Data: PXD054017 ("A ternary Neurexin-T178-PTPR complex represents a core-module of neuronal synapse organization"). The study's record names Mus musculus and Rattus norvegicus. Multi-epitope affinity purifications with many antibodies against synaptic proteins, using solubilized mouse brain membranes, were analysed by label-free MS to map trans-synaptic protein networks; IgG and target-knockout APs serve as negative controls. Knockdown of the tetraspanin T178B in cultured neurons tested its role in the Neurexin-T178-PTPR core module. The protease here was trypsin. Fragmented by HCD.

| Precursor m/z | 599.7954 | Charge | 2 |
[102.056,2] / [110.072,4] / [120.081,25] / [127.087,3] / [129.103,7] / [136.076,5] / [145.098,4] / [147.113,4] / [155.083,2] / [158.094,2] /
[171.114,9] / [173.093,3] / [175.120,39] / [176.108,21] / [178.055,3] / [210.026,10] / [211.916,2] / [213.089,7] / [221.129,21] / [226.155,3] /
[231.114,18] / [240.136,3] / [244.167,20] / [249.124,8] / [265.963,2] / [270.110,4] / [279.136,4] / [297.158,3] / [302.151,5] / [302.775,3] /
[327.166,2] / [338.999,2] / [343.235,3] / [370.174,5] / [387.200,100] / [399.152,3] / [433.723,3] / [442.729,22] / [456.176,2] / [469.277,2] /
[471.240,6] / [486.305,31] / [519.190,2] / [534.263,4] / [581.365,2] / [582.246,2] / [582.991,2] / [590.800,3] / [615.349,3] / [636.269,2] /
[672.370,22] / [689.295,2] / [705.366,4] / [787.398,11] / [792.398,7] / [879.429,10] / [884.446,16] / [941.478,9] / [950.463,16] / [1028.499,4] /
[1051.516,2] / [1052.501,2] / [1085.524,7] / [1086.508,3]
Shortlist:
1) FTASSSSGMVPK (99%)
PTMs: none | Formula: C51H83N13O18S | Monoisotopic mass: 1197.5700 Da | Error: +5.2 ppm | Explained intensity: 27% | Backbone bonds with an ion: 8 of 11 | Measured neutral mass: 1197.576 Da | Order not fixed by the main ion series: S6-M9
Peak annotations: 120.081 (immonium F) | 129.103 (y1-H2O) | 147.113 (y1) | 221.129 (a2) | 226.155 (y2-H2O) | 231.114 (b2-H2O) | 244.167 (y2) | 249.124 (b2) | 302.151 (b3-H2O) | 343.235 (y3) | 705.366 (y7) | 792.398 (y8) | 879.429 (y9) | 950.463 (y10) | 1051.516 (y11)
Likely co-fragmented peptide: LGSGPDGEPTIR/2 at m/z 599.81, with 171.114 (b2) | 175.120 (y1) | 486.305 (y4) | 615.349 (y5) | 672.370 (y6) | 787.398 (y7) | 884.446 (y8) | 941.478 (y9) | 1028.499 (y10) | 1085.524 (y11)